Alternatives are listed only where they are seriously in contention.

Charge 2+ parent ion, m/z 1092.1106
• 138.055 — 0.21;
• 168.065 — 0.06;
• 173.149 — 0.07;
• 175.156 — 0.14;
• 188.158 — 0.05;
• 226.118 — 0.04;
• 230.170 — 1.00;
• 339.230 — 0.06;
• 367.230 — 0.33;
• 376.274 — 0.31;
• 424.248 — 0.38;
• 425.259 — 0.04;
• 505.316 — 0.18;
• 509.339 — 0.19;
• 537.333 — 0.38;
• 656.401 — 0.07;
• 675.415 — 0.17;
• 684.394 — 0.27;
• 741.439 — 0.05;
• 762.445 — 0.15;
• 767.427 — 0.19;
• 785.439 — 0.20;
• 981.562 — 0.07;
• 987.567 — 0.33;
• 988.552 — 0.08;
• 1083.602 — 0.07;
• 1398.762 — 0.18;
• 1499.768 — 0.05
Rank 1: [TMT6plex]-HGIFTPVTNPQSGLEK[TMT6plex] - 99%
Modifications: a TMT 6/10/11-plex tag on the N-terminus and a TMT 6/10/11-plex tag on K16
Formula: C93[13C]8H161N23[15N]2O28
Precursor mass error: -3.9 ppm
Intensity explained: 86%
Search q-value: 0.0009
Organism: Felis catus
Neutral mass: 2182.207 Da
Order not fixed by the main ion series: P6-V7, T8-N9, P10-Q11, G13-L14
Fragment assignments:
226.118 → int. PQ
230.170 → tag ion
339.230 → a1
367.230 → b1
376.274 → y1
424.248 → b2
505.316 → y2
509.339 → a3
537.333 → b3
656.401 → a4
675.415 → y4
684.394 → b4
762.445 → y5
767.427 → b5-H2O
785.439 → b5
981.562 → b7
987.567 → y7
1083.602 → precursor-NH3^2+
1398.762 → y11

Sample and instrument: The biological source of the sample is Felis catus. Digested with trypsin. Run on Q Exactive.